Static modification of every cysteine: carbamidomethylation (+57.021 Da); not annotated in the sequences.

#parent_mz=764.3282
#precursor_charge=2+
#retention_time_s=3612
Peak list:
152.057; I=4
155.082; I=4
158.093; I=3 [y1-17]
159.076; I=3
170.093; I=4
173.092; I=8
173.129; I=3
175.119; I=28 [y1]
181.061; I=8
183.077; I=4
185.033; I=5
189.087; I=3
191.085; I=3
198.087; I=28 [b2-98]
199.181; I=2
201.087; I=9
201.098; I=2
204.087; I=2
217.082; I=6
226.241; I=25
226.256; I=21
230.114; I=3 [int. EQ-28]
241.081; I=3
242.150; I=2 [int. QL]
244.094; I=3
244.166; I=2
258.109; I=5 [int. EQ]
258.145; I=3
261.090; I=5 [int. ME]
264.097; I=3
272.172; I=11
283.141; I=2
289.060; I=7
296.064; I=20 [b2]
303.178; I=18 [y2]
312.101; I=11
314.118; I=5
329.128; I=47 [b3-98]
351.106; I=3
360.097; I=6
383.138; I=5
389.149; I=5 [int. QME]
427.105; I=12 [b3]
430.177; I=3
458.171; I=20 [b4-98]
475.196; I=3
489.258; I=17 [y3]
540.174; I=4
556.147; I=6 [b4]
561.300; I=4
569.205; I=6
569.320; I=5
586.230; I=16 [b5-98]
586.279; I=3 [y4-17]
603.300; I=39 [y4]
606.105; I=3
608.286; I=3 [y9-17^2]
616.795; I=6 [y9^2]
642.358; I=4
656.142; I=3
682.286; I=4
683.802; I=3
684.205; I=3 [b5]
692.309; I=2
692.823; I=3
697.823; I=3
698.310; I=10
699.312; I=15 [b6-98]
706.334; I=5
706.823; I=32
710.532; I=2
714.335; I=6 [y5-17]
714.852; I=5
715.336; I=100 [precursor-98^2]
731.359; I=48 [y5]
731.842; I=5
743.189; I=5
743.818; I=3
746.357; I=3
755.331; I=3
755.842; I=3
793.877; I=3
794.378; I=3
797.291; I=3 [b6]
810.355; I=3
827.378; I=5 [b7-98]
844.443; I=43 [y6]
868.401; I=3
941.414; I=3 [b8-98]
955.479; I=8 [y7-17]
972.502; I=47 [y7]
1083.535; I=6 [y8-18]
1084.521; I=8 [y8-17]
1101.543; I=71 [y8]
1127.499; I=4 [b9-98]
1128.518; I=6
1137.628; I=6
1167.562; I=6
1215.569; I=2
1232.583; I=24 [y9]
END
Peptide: S[Phospho]QMEQLQNWQR
Match confidence: almost certain
Molecular formula: C60H95N20O23PS
Mass error: +5.3 ppm
Share of listed intensity explained: 66%
Backbone bonds with an ion: 9 of 10
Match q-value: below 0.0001
From protein: non-specific serine/threonine protein kinase (At3g23310, Q9LW66)
Species: Arabidopsis thaliana
Measured neutral mass: 1526.642 Da

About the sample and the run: Sample: Arabidopsis thaliana. Recorded for this sample: strain: Col-0; genotype: wild type; material: shoot; treatment: abscisic acid (ABA); dose: 50 µM; time: 90 min; extract: phosphopeptide enrichment (HAMMOC). The protease used was trypsin. The fragmentation method was HCD, and the measurements were made on Q Exactive.